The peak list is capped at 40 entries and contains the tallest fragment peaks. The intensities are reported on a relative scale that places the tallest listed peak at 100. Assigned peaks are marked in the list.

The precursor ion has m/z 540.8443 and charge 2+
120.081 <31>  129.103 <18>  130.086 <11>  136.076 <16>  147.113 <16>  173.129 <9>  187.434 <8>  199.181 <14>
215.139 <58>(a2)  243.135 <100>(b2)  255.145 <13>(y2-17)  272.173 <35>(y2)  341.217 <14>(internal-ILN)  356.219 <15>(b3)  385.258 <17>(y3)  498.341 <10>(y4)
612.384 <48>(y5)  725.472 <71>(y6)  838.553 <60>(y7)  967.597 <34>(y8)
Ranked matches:
  IEILNLLPR - high
Modifications: none
Share of listed intensity explained: 79%
Cleavages seen: 7 of 8
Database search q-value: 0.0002
Neutral mass: 1079.674 Da
Residues the ladder does not order: P8-R9

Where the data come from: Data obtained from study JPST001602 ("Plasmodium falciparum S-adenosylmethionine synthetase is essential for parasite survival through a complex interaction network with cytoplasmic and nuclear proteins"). Proteins were digested with trypsin. Fragmentation was done with HCD.